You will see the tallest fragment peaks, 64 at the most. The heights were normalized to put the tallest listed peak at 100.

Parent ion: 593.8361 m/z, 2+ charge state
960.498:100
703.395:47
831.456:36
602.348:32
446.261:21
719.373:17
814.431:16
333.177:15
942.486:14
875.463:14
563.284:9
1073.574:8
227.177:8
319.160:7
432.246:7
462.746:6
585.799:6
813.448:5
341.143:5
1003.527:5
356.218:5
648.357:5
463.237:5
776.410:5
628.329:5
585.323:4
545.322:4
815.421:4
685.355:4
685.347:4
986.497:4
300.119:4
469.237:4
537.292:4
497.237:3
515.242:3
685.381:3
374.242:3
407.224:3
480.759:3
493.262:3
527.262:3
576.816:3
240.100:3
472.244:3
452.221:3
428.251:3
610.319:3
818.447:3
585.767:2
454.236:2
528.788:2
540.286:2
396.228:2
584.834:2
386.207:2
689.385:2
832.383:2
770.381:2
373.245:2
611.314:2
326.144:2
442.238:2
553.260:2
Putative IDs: {"LIEQTGVIGEK": "99%"}
Mods: none
Formula: C52H91N13O18
Monoisotopic mass: 1185.6605 Da
Precursor error: -2.4 ppm
Explained intensity: 66%
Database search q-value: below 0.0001
Measured neutral mass: 1185.658 Da
Matched peaks:
- b2, 227.177
- y3, 333.177
- b3, 356.218
- y8-H2O 2+, 407.224
- y4-H2O, 428.251
- y4, 446.261
- y9-NH3 2+, 472.244
- y9 2+, 480.759
- y10-NH3 2+, 528.788
- y10 2+, 537.292
- y5, 545.322
- parent-H2O 2+, 584.834
- b5, 585.323
- y6, 602.348
- y7-H2O, 685.381
- y7, 703.395
- y8-H2O, 813.448
- y8-NH3, 814.431
- y8, 831.456
- y9-H2O, 942.486
- y9, 960.498
- y10, 1073.574

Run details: Species of origin: Flavobacterium sp. F52. Experimental condition: material: whole cells; medium: minimal A medium with glucose. The peptides result from digestion with trypsin. Note that the instrument was Orbitrap Fusion.